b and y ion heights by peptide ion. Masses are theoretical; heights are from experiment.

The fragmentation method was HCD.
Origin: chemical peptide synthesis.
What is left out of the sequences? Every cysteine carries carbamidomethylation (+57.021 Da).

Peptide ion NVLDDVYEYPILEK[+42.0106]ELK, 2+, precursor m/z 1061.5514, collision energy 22
147.113	2	y1
214.119	28	b2
260.197	3	y2
327.203	18	b3
389.239	5	y3
442.230	10	b4
557.257	24	b5
559.345	13	y4
656.325	53	b6
688.388	12	y5
801.472	11	y6
819.388	21	b7
914.556	2	y7
948.431	28	b8
954.996	9	y15++
1011.608	100	y8
1111.494	31	b9
1174.672	64	y9
1303.714	42	y10
1321.631	3	b11
1434.715	2	b12
1466.778	70	y11
1565.846	8	y12
1680.873	7	y13
1795.900	10	y14

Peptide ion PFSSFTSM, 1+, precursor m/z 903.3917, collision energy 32
150.058	7	y1
237.090	18	y2
245.128	87	b2
332.160	100	b3
338.138	16	y3
419.193	50	b4
485.206	8	y4
566.261	15	b5
667.309	11	b6
754.341	7	b7

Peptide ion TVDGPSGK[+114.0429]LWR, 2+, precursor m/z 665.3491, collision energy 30
175.119	14	y1
201.123	33	b2
316.150	11	b3
361.198	16	y2
373.172	2	b4
474.282	13	y3
479.267	38	y7++
507.778	33	y8++
565.291	37	y9++
614.825	7	y10++
716.420	7	y4
773.442	23	y5
860.474	17	y6
957.526	38	y7
969.500	2	b9
1014.548	52	y8
1129.575	100	y9

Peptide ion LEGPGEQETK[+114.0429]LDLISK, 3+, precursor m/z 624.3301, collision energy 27
147.113	5	y1
234.145	13	y2
243.134	26	b2
300.155	4	b3
347.229	3	y3
460.313	5	y4
465.785	3	y7++
516.308	4	y8++
575.340	7	y5
583.272	2	b6
592.283	3	b10++
644.859	2	y10++
688.424	8	y6
737.891	3	y12++
786.417	20	y13++
814.928	100	y14++
879.449	19	y15++
930.562	3	y7
1031.609	3	y8
1160.652	2	y9

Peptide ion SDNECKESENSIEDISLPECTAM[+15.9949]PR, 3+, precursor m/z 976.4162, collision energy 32
175.119	3	y1
203.066	1	b2
272.172	14	y2
317.109	2	b3
419.207	3	y3
446.152	5	b4
489.213	21	y8++
545.755	3	y9++
591.292	3	y5
597.222	4	b10++
606.182	5	b5
640.738	10	b11++
697.280	1	b12++
751.323	10	y6
761.802	2	b13++
863.320	6	b7
880.365	4	y7
919.373	1	b16++
950.352	3	b8
977.418	100	y8
1079.395	6	b9
1090.502	7	y9
1177.534	16	y10
1193.438	5	b10
1280.470	5	b11
1290.618	1	y11
1405.645	1	y12
1522.596	1	b13
1534.688	1	y13
1637.623	3	b14

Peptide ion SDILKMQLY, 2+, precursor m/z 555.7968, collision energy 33
182.081	100	y1
203.066	41	b2
295.165	26	y2
316.150	57	b3
408.718	4	b7++
423.224	5	y3
429.234	19	b4
454.767	2	y7++
465.260	1	b8++
554.264	5	y4
557.329	6	b5
682.359	43	y5
688.370	20	b6
795.443	46	y6
816.428	45	b7
908.527	12	y7
929.512	14	b8
1023.554	1	y8

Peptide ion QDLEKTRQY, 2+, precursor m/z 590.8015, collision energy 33
182.081	10	y1
244.093	45	b2
310.140	3	y2
348.195	16	y5++
357.177	19	b3
412.717	10	y6++
436.235	6	b7++
466.241	23	y3
469.259	39	y7++
486.219	3	b4
500.265	32	b8++
526.772	29	y8++
567.289	90	y4
695.383	100	y5
824.426	90	y6
871.463	3	b7
937.510	68	y7
1052.537	26	y8

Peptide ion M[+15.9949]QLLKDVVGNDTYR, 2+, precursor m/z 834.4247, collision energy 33
175.119	12	y1
276.101	60	b2
338.182	4	y2
389.185	73	b3
439.230	34	y3
502.269	9	b4
554.257	4	y4
583.794	11	y10++
640.336	6	y11++
668.300	7	y5
696.878	9	y12++
725.321	48	y6
745.391	9	b6
760.907	2	y13++
824.390	43	y7
844.460	4	b7
923.458	45	y8
943.528	4	b8
1038.485	100	y9
1114.593	1	b10
1166.580	79	y10
1229.620	2	b11
1279.664	50	y11
1392.748	28	y12